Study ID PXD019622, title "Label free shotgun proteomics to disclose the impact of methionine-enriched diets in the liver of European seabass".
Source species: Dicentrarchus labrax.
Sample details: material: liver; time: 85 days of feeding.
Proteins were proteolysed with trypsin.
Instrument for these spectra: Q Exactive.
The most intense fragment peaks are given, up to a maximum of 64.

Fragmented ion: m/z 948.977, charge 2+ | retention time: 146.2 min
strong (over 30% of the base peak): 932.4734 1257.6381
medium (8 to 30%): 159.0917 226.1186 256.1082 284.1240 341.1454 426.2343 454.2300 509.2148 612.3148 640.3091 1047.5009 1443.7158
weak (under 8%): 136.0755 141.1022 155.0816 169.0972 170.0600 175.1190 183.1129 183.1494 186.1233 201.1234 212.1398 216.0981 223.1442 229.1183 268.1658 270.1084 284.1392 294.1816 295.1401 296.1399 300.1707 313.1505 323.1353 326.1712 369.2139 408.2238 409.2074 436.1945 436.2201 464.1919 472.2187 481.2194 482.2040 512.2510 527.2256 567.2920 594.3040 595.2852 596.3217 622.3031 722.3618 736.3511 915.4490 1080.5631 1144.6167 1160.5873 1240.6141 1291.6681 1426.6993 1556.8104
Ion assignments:
mz,ion
932.47,y(8)
1257.64,y(11)
341.15,b(4)
284.12,internal-PAD
1443.72,y(12)
426.23,a(5)
454.23,b(5)
640.31,b(6)
159.09,Imm-W
226.12,b(3)
1047.50,y(9)
612.31,a(6)
155.08,b(2)
1160.59,y(10)
436.22,b(5)-H2O
175.12,y(1)
169.10,internal-PA
201.12,internal-DI-CO
915.45,y(8)-NH3
141.10,internal-PA-CO
1240.61,y(11)-NH3
512.25,internal-DIWP
736.35,y(6)
323.14,b(4)-H2O
300.17,internal-IW
722.36,y(12) 2+
326.17,internal-PLD
1426.70,y(12)-NH3
284.14,internal-WP
1556.81,y(13)
313.15,a(4)
229.12,internal-DI
Peptide: GPADIWPLDPVNGGWFR, probability 99%
Mods: none; Formula: C90H125N23O23; Order not shown by the fragments: G1-P2, P10-V11, N12-F16